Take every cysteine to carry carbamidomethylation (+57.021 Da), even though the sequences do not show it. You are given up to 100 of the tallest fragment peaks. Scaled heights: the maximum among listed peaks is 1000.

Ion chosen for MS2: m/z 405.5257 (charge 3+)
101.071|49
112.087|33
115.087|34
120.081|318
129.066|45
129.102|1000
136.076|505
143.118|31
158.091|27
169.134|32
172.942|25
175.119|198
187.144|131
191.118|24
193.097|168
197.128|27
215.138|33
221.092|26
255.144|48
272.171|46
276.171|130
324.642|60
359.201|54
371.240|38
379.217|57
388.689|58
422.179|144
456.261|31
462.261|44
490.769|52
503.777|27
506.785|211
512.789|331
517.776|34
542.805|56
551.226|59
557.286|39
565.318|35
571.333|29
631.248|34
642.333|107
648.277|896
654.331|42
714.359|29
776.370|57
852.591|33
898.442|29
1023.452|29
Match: AGYFKPESCR
Confidence: secure
Formula: C53H79N15O16S | Explained intensity: 51% | Backbone bonds with an ion: 6 of 9 | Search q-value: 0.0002 | Organism: Neurospora crassa
Identified fragments: 648.28 [y5]; 136.08 [imm(Y)]; 120.08 [imm(F)]; 175.12 [y1]; 193.10 [internal GY-CO]; 422.18 [y3]; 276.17 [internal FK]; 324.64 [y5++]; 551.23 [y4]; 388.69 [y6++]; 776.37 [y6]; 101.07 [a2]; 129.07 [b2]; 631.25 [y5-NH3]; 112.09 [imm(R-NH3)]; 158.09 [y1-NH3]; 221.09 [internal GY]

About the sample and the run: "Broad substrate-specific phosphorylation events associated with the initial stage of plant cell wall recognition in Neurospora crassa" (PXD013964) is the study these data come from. Organism(s): Neurospora crassa. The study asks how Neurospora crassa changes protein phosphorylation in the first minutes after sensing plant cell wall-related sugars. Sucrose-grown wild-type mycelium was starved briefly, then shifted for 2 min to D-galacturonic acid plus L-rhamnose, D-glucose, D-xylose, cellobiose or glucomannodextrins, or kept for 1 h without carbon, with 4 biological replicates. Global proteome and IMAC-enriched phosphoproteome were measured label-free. Sample details: strain: FGSC 2489; genotype: wild type; medium: Vogel's salts, pre-grown on 2% sucrose; treatment: glucomannodextrins; dose: 2 mM; time: 2 minute. Enzyme: trypsin. The data come from Q Exactive.